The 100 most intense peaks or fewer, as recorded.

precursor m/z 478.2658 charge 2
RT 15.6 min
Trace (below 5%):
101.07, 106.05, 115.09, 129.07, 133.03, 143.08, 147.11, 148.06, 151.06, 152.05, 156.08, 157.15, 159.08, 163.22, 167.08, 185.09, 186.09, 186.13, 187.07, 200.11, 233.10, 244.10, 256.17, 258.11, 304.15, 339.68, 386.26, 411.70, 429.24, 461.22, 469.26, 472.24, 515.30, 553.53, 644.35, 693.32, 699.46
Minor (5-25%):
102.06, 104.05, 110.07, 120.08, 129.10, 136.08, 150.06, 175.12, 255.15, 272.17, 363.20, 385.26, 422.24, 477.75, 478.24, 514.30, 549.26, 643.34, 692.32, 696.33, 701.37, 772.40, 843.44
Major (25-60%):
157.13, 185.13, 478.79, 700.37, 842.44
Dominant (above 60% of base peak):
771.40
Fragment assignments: 175.12 is y1 | 272.17 is y2 | 385.26 is y3 | 514.30 is y4 | 643.34 is y5 | 700.37 is y6 | 771.40 is y7 | 842.44 is y8 | 185.13 is b2 | 256.17 is b3 | 255.15 is y2-NH3 | 157.13 is a2 | 469.26 is parent-H2O++ | 101.07 is int AG-CO | 115.09 is int AA-CO | 129.07 is int AG | 143.08 is int AA | 159.08 is int GE-CO | 187.07 is int GE | 258.11 is int AGE | 102.06 is E immonium | 186.13 is b2 isotope | 386.26 is y3 isotope | 515.30 is y4 isotope | 644.35 is y5 isotope | 701.37 is y6 isotope | 772.40 is y7 isotope | 843.44 is y8 isotope
Best candidate: LAAGEELPR
Certainty: firm
Modifications: none
Monoisotopic mass: 954.5134 Da
Precursor error: +3.8 ppm
Neutral mass: 954.517 Da

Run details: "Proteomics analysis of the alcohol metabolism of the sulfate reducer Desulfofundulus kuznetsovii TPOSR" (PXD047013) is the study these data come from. The sample material stems from Desulfofundulus sp. TPOSR. Proteins were subjected to digestion with trypsin. Spectra were recorded on Orbitrap Exploris 480 using HCD fragmentation.